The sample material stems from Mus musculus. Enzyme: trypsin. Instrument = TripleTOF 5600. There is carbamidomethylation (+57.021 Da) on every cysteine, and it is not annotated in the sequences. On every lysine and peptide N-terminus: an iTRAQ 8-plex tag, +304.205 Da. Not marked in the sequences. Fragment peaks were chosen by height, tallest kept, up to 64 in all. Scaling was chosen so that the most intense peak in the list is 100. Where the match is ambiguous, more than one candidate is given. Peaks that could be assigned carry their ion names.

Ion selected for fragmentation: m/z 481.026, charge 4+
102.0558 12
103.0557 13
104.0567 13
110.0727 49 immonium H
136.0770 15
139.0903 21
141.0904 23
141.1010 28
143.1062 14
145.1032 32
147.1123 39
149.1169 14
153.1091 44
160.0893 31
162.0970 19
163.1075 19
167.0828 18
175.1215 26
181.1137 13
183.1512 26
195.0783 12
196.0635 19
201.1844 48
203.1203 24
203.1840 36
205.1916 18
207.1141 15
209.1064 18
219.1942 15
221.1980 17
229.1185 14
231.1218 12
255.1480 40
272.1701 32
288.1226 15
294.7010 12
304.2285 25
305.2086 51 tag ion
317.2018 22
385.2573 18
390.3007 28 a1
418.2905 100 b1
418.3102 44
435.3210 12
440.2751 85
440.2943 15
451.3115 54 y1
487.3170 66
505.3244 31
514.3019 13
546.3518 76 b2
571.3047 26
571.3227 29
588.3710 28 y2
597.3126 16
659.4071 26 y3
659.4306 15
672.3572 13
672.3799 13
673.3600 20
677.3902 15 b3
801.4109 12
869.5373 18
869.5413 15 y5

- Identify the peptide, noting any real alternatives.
  #1 LQMVEM[Oxidation]PLAHK (95%)

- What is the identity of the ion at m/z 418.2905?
  mz=418.2905; ion=b1; description=the first residue (L), charge 1+